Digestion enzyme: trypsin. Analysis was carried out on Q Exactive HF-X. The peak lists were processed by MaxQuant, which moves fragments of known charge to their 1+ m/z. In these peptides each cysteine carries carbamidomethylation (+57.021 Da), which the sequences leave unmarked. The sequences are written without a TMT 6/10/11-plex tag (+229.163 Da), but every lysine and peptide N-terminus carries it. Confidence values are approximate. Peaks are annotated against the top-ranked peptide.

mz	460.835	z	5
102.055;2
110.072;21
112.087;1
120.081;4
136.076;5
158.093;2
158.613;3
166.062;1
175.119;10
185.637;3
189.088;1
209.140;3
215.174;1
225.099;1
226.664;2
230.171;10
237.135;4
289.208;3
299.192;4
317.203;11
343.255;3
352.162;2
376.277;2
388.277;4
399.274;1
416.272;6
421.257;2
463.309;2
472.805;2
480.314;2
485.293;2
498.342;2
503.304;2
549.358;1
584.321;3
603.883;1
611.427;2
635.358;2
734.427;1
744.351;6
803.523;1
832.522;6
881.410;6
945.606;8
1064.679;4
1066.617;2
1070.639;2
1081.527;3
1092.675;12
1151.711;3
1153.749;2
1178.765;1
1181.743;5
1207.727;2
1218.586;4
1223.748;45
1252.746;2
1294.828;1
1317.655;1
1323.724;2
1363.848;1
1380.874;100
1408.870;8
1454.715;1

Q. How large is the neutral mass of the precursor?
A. Mass (neutral) 2299.139 Da, computed as (m/z − 1.00728) × 5.

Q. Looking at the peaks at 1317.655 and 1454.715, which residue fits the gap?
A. Taking the difference yields 137.060, in agreement with histidine (H), residue mass 137.059.

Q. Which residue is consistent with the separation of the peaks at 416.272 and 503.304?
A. The gap equals 87.032 and corresponds to serine (S), which has a residue mass of 87.032.

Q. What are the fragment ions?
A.
Imm-E 102.06
Imm-H 110.07
Imm-R-NH3 112.09
Imm-F 120.08
Imm-Y 136.08
y1-NH3+ 158.09
y1+ 175.12
tag ion 230.17
a1+ 289.21
b1+ 317.20
internal-DVH 352.16
a2+ 388.28
b2+ 416.27
y3+ 421.26
b3-H2O+ 485.29
b3+ 503.30
y4+ 584.32
y5+ 744.35
y6+ 881.41
y8+ 1081.53
y9+ 1218.59
y10+ 1317.66
y11+ 1454.72

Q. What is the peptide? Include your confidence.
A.
1. SVSEDVHVHSLHCYFVR (firm)

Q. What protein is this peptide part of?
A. Acyl-coenzyme A thioesterase 8 (ACOT8, O14734), residues 70 to 86.

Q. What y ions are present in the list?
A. y1, y3, y4, y5, y6, y8, y9, y10 and y11.

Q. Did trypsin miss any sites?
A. It has none.